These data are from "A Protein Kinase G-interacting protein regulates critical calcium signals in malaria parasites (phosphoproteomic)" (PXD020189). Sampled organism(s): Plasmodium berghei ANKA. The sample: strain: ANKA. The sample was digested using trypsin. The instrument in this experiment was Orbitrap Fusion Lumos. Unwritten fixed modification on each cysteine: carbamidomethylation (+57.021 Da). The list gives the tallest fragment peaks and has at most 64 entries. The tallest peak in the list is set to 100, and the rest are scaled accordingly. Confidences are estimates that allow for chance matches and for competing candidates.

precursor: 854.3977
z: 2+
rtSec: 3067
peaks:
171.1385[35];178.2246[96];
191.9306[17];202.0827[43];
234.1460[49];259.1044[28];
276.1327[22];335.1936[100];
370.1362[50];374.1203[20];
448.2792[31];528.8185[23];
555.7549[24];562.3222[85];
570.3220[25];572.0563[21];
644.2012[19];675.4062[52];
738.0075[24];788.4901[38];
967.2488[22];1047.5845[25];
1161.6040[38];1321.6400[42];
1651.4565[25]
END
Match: SNGQCDEELINITSK (confidence 0.99)
PTMs: only the fixed ones
Monoisotopic mass: 1706.7781 Da
Mass error: +1.6 ppm
Share of listed intensity explained: 60%
Annotation:
202.0827 → b(2)
234.1460 → y(2)
259.1044 → b(3)
335.1936 → y(3)
370.1362 → b(4)-17
374.1203 → internal-DEE
448.2792 → y(4)
562.3222 → y(5)
675.4062 → y(6)
788.4901 → y(7)
1161.6040 → y(10)
1321.6400 → y(11)